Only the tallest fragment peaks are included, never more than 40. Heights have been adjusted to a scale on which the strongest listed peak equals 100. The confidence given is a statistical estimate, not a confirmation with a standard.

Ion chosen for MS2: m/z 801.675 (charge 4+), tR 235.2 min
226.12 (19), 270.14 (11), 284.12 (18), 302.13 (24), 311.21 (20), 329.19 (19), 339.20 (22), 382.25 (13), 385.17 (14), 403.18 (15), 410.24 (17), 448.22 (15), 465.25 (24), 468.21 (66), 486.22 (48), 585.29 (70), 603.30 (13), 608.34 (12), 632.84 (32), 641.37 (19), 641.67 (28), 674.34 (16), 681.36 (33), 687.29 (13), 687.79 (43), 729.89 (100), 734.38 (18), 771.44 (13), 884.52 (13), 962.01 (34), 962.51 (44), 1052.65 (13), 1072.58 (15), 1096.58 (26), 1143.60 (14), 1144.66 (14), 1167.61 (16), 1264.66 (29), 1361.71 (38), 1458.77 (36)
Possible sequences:
- [Acetyl]-STATTVAPAGIPATPGPVNPPPPEVSNPSKPGR	0.90
Modified residues: acetylation on the N-terminus
Chemical formula: C141H227N39O46
Neutral mass: 3202.671 Da
Order not shown by the fragments: S1-A3, T5-V6, P8-I11, P12-T14, P15-N19, P23-N27, P28-K30, P31-R33
Annotated peaks: 329.19: y3; 641.37: y6; 1167.61: y11; 1264.66: y12; 632.84: y12(2+); 1361.71: y13; 681.36: y13(2+); 1458.77: y14; 729.89: y14(2+); 962.01: y19(2+); 641.67: y19(3+); 1096.58: y22(2+); 302.13: b3; 403.18: b4; 603.30: b6; 674.34: b7; 284.12: b3-H2O; 385.17: b4-H2O; 486.22: b5-H2O; 585.29: b6-H2O; 226.12: int(PAG); 270.14: int(PAT); 339.20: int(VAPA); 410.24: int(PSKP); 465.25: int(PGPVN); 962.51: y19(2+) iso1

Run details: Species: Homo sapiens. The sample: material: peripheral blood mononuclear cell nuclear extract; treatment: none (nuclear proteome); extract: nuclear extract, FASP digest; method: label-free, SAX fractionation; fraction: SAX pH 11. Peptides were produced with trypsin as the protease. Fragmentation mode: HCD.